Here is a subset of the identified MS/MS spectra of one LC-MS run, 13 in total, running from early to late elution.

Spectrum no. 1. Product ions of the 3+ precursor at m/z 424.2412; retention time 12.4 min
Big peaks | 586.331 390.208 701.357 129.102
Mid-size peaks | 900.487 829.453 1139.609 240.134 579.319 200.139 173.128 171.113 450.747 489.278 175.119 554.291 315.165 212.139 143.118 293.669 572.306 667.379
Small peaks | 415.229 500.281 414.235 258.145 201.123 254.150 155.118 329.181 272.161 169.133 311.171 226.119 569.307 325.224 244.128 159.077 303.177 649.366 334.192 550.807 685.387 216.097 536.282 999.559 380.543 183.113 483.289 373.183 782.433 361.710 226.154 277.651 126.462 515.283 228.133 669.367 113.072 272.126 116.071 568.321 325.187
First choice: LGTVAKDPVSQR [99%]
Interpreted peaks: y1 +R at 175.119, y2 +Q at 303.177, y3 +S at 390.208, y4 +V at 489.278, y5 +P at 586.331, y5 2+ at 293.669, y6 +D at 701.357, y7 +K at 829.453, y7 2+ at 415.229, y8 +A at 900.487, y8 2+ at 450.747, y9 +V at 999.559, y9 2+ at 500.281, y10 2+ +T at 550.807, y11 2+ +G at 579.319, b2 +LG at 171.113, b3 +T at 272.161, b7 at 685.387, b8 +P at 782.433, y3-NH3 at 373.183, y5-H2O at 568.321, y5-NH3 at 569.307, y11-H2O at 1139.609, b3-H2O at 254.150, b7-H2O at 667.379, b7-H2O 2+ at 334.192, a2 at 143.118, internal GT at 159.077, internal TV-CO at 173.128, internal TV-H2O at 183.113, internal AK at 200.139, internal TV at 201.123, internal SQ at 216.097, internal GTV-H2O at 240.134, internal KD at 244.128, internal GTV at 258.145, internal AKD at 315.165, internal GTVA at 329.181, internal VAKD at 414.235

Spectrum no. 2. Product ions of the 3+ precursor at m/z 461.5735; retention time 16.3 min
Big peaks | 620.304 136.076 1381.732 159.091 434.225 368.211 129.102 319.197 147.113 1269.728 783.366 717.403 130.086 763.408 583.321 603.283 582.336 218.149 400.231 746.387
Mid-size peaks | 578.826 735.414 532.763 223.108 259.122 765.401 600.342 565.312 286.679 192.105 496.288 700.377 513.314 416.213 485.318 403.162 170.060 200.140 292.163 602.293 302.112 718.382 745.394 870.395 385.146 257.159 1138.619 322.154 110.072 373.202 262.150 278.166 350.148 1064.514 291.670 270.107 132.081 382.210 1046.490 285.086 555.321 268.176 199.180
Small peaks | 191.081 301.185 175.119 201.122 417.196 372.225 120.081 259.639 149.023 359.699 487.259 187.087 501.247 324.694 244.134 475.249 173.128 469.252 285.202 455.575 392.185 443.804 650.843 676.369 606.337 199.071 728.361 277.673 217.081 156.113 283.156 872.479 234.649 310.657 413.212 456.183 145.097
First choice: KRDLSYWDTAK [99%]
Interpreted peaks: y1 +K at 147.113, y2 +A at 218.149, y3 +T at 319.197, y4 +D at 434.225, y5 +W at 620.304, y5 2+ at 310.657, y6 +Y at 783.366, y6 2+ at 392.185, y7 +S at 870.395, b2 +KR at 285.202, b3 +D at 400.231, b4 +L at 513.314, b4 2+ at 257.159, b5 +S at 600.342, b6 +Y at 763.408, b6 2+ at 382.210, b7 2+ +W at 475.249, b8 +D at 1064.514, b8 2+ at 532.763, y1-H2O at 129.102, y1-NH3 at 130.086, y2-H2O at 200.140, y2-NH3 at 201.122, y3-H2O at 301.185, y4-H2O at 416.213, y4-NH3 at 417.196, y5-H2O at 602.293, y5-NH3 at 603.283, b2-NH3 at 268.176, b3-NH3 2+ at 192.105, b4-NH3 at 496.288, b5-H2O at 582.336, b5-NH3 at 583.321, b5-H2O 2+ at 291.670, b5-NH3 2+ at 292.163, b6-H2O at 745.394, b6-NH3 at 746.387, b6-H2O 2+ at 373.202, b8-H2O at 1046.490, a4 at 485.318, a6 at 735.414, prec-H2O 3+ at 455.575, internal DT-H2O at 199.071, internal DT at 217.081, internal WD at 302.112, internal YW-CO at 322.154, internal YW at 350.148, internal WDT at 403.162, Y immonium at 136.076, W immonium at 159.091

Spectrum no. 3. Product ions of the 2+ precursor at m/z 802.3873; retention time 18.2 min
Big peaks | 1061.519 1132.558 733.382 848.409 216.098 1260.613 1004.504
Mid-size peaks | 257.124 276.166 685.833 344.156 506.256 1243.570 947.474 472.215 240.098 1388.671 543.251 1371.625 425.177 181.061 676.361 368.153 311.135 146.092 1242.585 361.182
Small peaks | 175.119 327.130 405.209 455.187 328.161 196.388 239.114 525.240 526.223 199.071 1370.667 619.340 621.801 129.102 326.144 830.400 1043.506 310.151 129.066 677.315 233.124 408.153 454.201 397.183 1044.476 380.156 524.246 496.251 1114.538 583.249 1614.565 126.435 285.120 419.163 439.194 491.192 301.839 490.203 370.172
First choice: SQQQAGGVDGGITETR [99%]
Interpreted peaks: y1 +R at 175.119, y2 +T at 276.166, y3 +E at 405.209, y4 +T at 506.256, y5 +I at 619.340, y6 +G at 676.361, y7 +G at 733.382, y8 +D at 848.409, y9 +V at 947.474, y10 +G at 1004.504, y11 +G at 1061.519, y12 +A at 1132.558, y13 +Q at 1260.613, y14 +Q at 1388.671, b2 +SQ at 216.098, b3 +Q at 344.156, b4 +Q at 472.215, b5 +A at 543.251, y8-H2O at 830.400, y11-H2O at 1043.506, y12-H2O at 1114.538, y13-H2O 2+ at 621.801, y14-H2O at 1370.667, y14-H2O 2+ at 685.833, b2-NH3 at 199.071, b3-H2O at 326.144, b3-NH3 at 327.130, b4-H2O at 454.201, b4-NH3 at 455.187, b5-H2O at 525.240, b5-NH3 at 526.223, b6-NH3 at 583.249, internal AG at 129.066, internal QQ at 257.124, internal QQA at 328.161

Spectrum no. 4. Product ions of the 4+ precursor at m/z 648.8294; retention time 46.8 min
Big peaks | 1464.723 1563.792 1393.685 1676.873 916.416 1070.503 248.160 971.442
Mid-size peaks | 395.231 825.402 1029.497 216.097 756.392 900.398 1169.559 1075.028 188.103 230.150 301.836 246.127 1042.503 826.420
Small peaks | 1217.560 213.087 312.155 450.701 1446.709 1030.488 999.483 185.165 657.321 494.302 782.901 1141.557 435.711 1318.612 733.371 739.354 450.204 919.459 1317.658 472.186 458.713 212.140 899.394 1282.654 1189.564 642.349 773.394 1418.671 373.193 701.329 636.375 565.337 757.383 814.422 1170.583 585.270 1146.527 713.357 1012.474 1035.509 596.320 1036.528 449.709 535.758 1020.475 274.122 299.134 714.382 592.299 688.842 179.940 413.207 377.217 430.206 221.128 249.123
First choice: NTTKPDVC[Carbamidomethyl]LVASDRPC[Carbamidomethyl]AAAAVFTK [99%]
Interpreted peaks: y2 +TK at 248.160, y3 +F at 395.231, y4 +V at 494.302, y5 +A at 565.337, y6 +A at 636.375, y10 at 1035.509, y11 2+ +R at 596.320, y13 +SD at 1393.685, y14 +A at 1464.723, y15 +V at 1563.792, y16 +L at 1676.873, b2 +NT at 216.097, b6 at 657.321, b7 +V at 756.392, b8 +C[Carbamidomethyl] at 916.416, b8 2+ at 458.713, b9 +L at 1029.497, b13 2+ at 701.329, b21 3+ at 733.371, y2-H2O at 230.150, y3-H2O at 377.217, y13-NH3 2+ at 688.842, y14-H2O at 1446.709, y15-H2O 2+ at 773.394, b3-H2O at 299.134, b7-NH3 at 739.354, b8-NH3 at 899.394, b8-H2O 2+ at 449.709, b8-NH3 2+ at 450.204, b9-NH3 at 1012.474, a2 at 188.103, internal PD at 213.087, internal FT-CO at 221.128, internal C[Carbamidomethyl]L-CO at 246.127, internal FT at 249.123, internal C[Carbamidomethyl]L at 274.122, internal PDV at 312.155, internal VC[Carbamidomethyl]L at 373.193, internal ASDR at 430.206, internal PDVC[Carbamidomethyl] at 472.186, internal PDVC[Carbamidomethyl]L at 585.270

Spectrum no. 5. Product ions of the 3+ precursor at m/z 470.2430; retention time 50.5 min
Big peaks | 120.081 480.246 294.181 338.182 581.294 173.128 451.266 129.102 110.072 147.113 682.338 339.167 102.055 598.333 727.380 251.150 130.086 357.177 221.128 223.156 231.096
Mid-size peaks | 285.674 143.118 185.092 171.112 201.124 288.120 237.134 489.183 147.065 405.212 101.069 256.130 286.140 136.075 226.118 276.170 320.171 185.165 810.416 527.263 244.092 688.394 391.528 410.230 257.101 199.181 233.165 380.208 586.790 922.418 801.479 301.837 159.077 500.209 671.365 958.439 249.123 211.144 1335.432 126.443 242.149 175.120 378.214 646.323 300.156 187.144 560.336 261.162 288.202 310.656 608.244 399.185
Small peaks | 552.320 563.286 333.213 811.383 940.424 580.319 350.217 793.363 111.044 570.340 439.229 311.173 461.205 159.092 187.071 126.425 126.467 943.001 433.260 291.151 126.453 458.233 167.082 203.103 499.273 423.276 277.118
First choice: TFDPM[Oxidation]IQQVSVK [90%]
Interpreted peaks: y1 +K at 147.113, y3 +SV at 333.213, y5 +QV at 560.336, y6 +Q at 688.394, y7 +I at 801.479, b2 +TF at 249.123, b4 +DP at 461.205, b5 +M[Oxidation] at 608.244, y1-H2O at 129.102, y1-NH3 at 130.086, y6-NH3 at 671.365, a2 at 221.128, Q immonium at 101.069, F immonium at 120.081

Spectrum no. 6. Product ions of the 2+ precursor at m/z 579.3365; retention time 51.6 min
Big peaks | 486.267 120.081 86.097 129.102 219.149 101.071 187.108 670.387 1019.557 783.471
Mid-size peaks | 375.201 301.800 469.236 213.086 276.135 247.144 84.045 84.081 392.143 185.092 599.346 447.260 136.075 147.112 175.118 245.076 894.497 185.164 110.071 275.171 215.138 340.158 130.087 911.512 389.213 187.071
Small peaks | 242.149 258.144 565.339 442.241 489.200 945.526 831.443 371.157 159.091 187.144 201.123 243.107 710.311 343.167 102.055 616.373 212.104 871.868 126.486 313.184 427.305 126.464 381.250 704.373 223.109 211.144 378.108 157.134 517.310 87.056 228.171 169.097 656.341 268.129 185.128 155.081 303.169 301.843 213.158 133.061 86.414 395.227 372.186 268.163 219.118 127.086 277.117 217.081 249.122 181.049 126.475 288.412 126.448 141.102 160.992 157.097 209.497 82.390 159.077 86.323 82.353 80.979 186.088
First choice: VFQLAIPNQK [99%]
Interpreted peaks: y1 +K at 147.112, y2 +Q at 275.171, y3 +N at 389.213, y4 +P at 486.267, y5 +I at 599.346, y6 +A at 670.387, y7 +L at 783.471, b2 +VF at 247.144, b3 +Q at 375.201, y1-H2O at 129.102, y1-NH3 at 130.087, y2-NH3 at 258.144, y3-NH3 at 372.186, y4-NH3 at 469.236, y8-NH3 at 894.497, a2 at 219.149, internal LA-CO at 157.134, internal LA at 185.128, internal IP at 211.144, internal PN at 212.104, internal QL at 242.149, internal NQ at 243.107, internal FQ at 276.135, internal QLA at 313.184, internal PNQ at 340.158, Q-NH3 immonium at 84.045, K-NH3 immonium at 84.081, L/I immonium at 86.097, N immonium at 87.056, Q immonium at 101.071, F immonium at 120.081

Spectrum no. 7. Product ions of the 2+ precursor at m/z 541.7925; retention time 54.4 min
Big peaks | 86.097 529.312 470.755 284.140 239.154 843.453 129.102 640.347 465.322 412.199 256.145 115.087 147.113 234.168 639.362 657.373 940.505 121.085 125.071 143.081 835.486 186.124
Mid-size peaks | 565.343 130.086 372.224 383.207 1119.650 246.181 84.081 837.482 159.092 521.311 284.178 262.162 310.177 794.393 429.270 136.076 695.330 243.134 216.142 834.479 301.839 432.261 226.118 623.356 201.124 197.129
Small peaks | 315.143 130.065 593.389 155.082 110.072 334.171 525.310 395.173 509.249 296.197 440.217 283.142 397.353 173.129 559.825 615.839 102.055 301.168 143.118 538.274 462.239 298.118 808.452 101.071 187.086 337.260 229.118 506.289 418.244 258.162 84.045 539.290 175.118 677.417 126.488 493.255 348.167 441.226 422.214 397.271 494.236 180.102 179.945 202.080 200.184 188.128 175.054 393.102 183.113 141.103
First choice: AAPWQPWVK [99%]
Interpreted peaks: y1 +K at 147.113, y2 +V at 246.181, y3 +W at 432.261, y4 +P at 529.312, y5 +Q at 657.373, y6 +W at 843.453, y7 +P at 940.505, y7 2+ at 470.755, b2 +AA at 143.081, y1-H2O at 129.102, y1-NH3 at 130.086, y5-NH3 at 640.347, y7-NH3 2+ at 462.239, b2-H2O at 125.071, a2 at 115.087, internal PWV at 383.207, internal PWQ at 412.199, internal PWQP at 509.249, internal PWQPW at 695.330, internal PWQPWV at 794.393, Q-NH3 immonium at 84.045, K-NH3 immonium at 84.081, Q immonium at 101.071, W immonium at 159.092

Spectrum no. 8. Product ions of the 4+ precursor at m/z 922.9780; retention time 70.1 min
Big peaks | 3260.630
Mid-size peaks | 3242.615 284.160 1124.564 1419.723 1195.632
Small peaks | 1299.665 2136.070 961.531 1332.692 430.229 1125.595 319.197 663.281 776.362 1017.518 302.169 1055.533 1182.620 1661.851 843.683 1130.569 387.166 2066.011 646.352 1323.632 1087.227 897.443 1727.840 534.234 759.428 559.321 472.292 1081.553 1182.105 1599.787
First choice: TSLQPNSGTGTGPKPLYTIDQISHAYTTLSSPSLR [90%]
Interpreted peaks: y4 at 472.292, y5 +S at 559.321, y6 +S at 646.352, y7 +L at 759.428, y9 +TT at 961.531, y11 +AY at 1195.632, y12 +H at 1332.692, y13 +S at 1419.723, y21 2+ at 1182.105, y31 3+ at 1087.227, b3 +TSL at 302.169, b4 +Q at 430.229, y19-NH3 at 2136.070, y31-NH3 at 3242.615, b3-H2O at 284.160

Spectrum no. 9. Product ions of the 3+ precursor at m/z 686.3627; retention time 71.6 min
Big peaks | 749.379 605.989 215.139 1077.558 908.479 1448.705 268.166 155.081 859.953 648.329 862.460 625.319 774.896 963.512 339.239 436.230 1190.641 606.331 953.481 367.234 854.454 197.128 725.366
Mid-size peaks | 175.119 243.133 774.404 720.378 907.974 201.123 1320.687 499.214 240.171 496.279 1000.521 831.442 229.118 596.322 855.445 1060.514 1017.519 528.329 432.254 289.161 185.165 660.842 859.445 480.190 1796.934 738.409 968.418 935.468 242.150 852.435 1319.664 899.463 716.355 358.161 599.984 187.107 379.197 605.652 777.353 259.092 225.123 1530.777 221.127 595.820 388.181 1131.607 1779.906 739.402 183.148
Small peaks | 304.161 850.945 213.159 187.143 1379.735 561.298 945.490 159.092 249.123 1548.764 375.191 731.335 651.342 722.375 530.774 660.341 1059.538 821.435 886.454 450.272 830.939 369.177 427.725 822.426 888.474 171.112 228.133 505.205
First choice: ELPGLVEEINTLTSEKER [99%]
Interpreted peaks: y1 +R at 175.119, y2 +E at 304.161, y3 +K at 432.254, y4 +E at 561.298, y5 +S at 648.329, y6 +T at 749.379, y6 2+ at 375.191, y7 +L at 862.460, y8 +T at 963.512, y9 +N at 1077.558, y10 +I at 1190.641, y10 2+ at 595.820, y11 +E at 1319.664, y11 2+ at 660.341, y12 +E at 1448.705, y13 2+ +V at 774.404, y14 2+ +L at 830.939, y15 2+ +G at 859.445, y16 2+ +P at 907.974, y16 3+ at 605.652, b2 +EL at 243.133, b7 at 738.409, y8-H2O at 945.490, y9-H2O at 1059.538, y9-NH3 at 1060.514, y9-NH3 2+ at 530.774, y11-H2O 2+ at 651.342, y12-NH3 2+ at 716.355, y13-NH3 at 1530.777, y14-NH3 2+ at 822.426, y15-NH3 2+ at 850.945, y16-H2O at 1796.934, y16-NH3 2+ at 899.463, b2-H2O at 225.123, b4-H2O at 379.197, a2 at 215.139, internal PG at 155.081, internal GL at 171.112, internal LV-CO at 185.165, internal VE-CO at 201.123, internal LV at 213.159, internal IN at 228.133, internal VE at 229.118, internal EE at 259.092, internal LPG at 268.166, internal VEE at 358.161, internal PGLV at 367.234, internal PGLVEE at 625.319

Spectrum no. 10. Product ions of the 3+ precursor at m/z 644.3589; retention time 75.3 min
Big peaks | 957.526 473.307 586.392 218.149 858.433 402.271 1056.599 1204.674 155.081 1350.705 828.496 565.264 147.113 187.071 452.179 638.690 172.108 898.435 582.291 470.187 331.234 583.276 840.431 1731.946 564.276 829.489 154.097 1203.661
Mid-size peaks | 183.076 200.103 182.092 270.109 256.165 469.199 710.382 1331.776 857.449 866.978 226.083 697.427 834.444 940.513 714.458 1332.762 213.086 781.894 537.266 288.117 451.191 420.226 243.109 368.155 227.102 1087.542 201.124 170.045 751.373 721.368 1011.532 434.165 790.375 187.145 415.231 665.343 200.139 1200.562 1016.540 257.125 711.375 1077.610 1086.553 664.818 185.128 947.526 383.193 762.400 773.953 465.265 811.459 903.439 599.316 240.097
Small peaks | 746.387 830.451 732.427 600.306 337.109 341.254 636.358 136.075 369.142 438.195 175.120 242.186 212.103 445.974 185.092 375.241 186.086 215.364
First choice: QAGETIKFVENQLAALAK [99%]
Interpreted peaks: y1 +K at 147.113, y2 +A at 218.149, y3 +L at 331.234, y4 +A at 402.271, y5 +A at 473.307, y6 +L at 586.392, y7 +Q at 714.458, y8 +N at 828.496, y9 +E at 957.526, y10 +V at 1056.599, y11 +F at 1203.661, y12 +K at 1331.776, y16 at 1731.946, b2 +QA at 200.103, b3 +G at 257.125, b6 +ETI at 600.306, b16 2+ at 857.449, y2-H2O at 200.139, y2-NH3 at 201.124, y7-NH3 at 697.427, y8-NH3 at 811.459, y9-NH3 at 940.513, b2-H2O at 182.092, b2-NH3 at 183.076, b3-NH3 at 240.097, b4-H2O at 368.155, b4-NH3 at 369.142, b5-H2O at 469.199, b5-NH3 at 470.187, b6-H2O at 582.291, b6-NH3 at 583.276, b7-H2O at 710.382, b7-NH3 at 711.375, b8-NH3 at 858.433, b10-NH3 at 1086.553, b12-NH3 2+ at 664.818, b13-NH3 2+ at 721.368, a2 at 172.108, prec-NH3 3+ at 638.690, internal LA at 185.128, internal GE at 187.071, internal IK at 242.186, internal NQ at 243.109, internal LAA at 256.165, internal GET-H2O at 270.109, internal GET at 288.117, internal KFV at 375.241

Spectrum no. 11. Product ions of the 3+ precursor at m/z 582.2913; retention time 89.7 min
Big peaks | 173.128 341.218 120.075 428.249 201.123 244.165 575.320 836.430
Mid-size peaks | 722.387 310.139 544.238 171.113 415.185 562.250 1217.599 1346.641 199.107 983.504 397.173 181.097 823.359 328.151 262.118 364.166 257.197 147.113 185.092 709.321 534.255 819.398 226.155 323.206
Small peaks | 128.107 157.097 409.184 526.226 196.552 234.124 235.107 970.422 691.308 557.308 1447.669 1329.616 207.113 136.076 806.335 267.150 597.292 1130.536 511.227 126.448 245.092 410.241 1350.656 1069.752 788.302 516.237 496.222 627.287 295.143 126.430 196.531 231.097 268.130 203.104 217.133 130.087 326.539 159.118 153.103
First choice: TVPTESFFNFFSPPK [99%]
Interpreted peaks: y1 +K at 147.113, y2 +P at 244.165, y3 +P at 341.218, y3 2+ at 171.113, y4 +S at 428.249, y5 +F at 575.320, y6 +F at 722.387, y7 +N at 836.430, y8 +F at 983.504, y10 +SF at 1217.599, y11 +E at 1346.641, b2 +TV at 201.123, y1-NH3 at 130.087, y2-H2O at 226.155, y3-H2O at 323.206, y4-H2O at 410.241, y5-H2O at 557.308, y7-NH3 at 819.398, y11-NH3 at 1329.616, b6-H2O at 597.292, a2 at 173.128, internal SP-CO at 157.097, internal PT-H2O at 181.097, internal SP at 185.092, internal PT at 199.107, internal TE-CO at 203.104, internal SF-CO at 207.113, internal TE at 231.097, internal FN-CO at 234.124, internal SF at 235.107, internal FN at 262.118, internal FF-CO at 267.150, internal FF at 295.143, internal PTE-H2O at 310.139, internal PTE at 328.151, internal FFN at 409.184, internal PTES at 415.185, internal SFFN at 496.222, internal PTESF at 562.250, internal PTESFF at 709.321

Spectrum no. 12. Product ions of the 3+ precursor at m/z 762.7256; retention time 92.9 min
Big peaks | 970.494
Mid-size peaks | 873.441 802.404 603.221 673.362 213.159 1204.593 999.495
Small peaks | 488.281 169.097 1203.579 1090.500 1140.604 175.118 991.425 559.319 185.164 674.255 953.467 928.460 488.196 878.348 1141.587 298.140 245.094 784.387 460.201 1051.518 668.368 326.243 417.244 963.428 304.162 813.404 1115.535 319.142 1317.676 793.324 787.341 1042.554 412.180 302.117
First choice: VLLPM[Oxidation]GWDAFGLPAENAAIER [99%]
Interpreted peaks: y1 +R at 175.118, y2 +E at 304.162, y3 +I at 417.244, y4 +A at 488.281, y5 +A at 559.319, y6 +N at 673.362, y7 +E at 802.404, y8 +A at 873.441, y9 +P at 970.494, y11 +GL at 1140.604, b2 +VL at 213.159, b3 +L at 326.243, b8 at 928.460, b9 +A at 999.495, b11 +FG at 1203.579, y7-H2O at 784.387, y9-NH3 at 953.467, a2 at 185.164, internal PA at 169.097, internal PM[Oxidation] at 245.094, internal PAE at 298.140, internal PM[Oxidation]G at 302.117, internal PAEN at 412.180, internal PM[Oxidation]GW at 488.196, internal PM[Oxidation]GWD at 603.221, internal PM[Oxidation]GWDA at 674.255

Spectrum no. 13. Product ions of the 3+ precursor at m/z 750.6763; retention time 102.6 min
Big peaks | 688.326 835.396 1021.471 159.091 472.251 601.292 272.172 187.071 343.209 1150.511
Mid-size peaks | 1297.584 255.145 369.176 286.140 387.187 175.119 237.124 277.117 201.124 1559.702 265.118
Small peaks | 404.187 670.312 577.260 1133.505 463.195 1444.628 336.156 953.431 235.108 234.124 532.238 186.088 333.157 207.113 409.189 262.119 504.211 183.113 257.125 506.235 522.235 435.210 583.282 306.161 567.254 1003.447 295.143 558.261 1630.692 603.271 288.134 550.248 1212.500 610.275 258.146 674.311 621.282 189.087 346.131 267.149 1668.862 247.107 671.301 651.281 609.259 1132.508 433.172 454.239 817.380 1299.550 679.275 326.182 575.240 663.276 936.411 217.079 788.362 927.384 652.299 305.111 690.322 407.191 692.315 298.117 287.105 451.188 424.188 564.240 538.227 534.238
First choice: GEVTYAANFFEWFSEEAPR [99%]
Interpreted peaks: y1 +R at 175.119, y2 +P at 272.172, y3 +A at 343.209, y4 +E at 472.251, y5 +E at 601.292, y6 +S at 688.326, y7 +F at 835.396, y8 +W at 1021.471, y9 +E at 1150.511, y10 +F at 1297.584, b2 +GE at 187.071, b3 +V at 286.140, b4 +T at 387.187, b5 +Y at 550.248, b6 +A at 621.282, b9 +ANF at 953.431, y2-NH3 at 255.145, y3-NH3 at 326.182, y4-H2O at 454.239, y5-H2O at 583.282, y6-H2O at 670.312, y6-NH3 at 671.301, y6-NH3 2+ at 336.156, y7-H2O at 817.380, y9-H2O at 1132.508, y9-NH3 2+ at 567.254, b4-H2O at 369.176, b5-H2O at 532.238, b6-H2O at 603.271, b7-H2O at 674.311, b8-H2O at 788.362, b9-NH3 at 936.411, a3 at 258.146, internal VT-H2O at 183.113, internal AN at 186.088, internal SE-CO at 189.087, internal VT at 201.124, internal YA-CO at 207.113, internal SE at 217.079, internal NF-CO at 234.124, internal YA at 235.108, internal TY-CO at 237.124, internal TY-H2O at 247.107, internal AAN at 257.125, internal NF at 262.119, internal TY at 265.118, internal FF-CO at 267.149, internal FE at 277.117, internal FF at 295.143, internal ANF at 333.157, internal TYAA at 407.191, internal NFF at 409.189, internal FFE at 424.188, internal FEW at 463.195, internal NFFE at 538.227, W immonium at 159.091

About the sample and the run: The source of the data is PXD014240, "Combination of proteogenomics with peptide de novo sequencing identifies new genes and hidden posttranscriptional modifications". The biological source of the sample is Sordaria macrospora. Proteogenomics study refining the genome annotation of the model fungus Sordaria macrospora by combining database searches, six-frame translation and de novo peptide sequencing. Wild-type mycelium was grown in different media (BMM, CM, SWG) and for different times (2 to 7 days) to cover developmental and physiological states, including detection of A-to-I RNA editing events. Conditions of this sample: strain: R19027 (wild type); genotype: wild type; genome: PRJNA391581; material: mycelium; time: 7 days; medium: BMM liquid medium; method: trypsin digestion, pH 8. The peptides result from digestion with trypsin.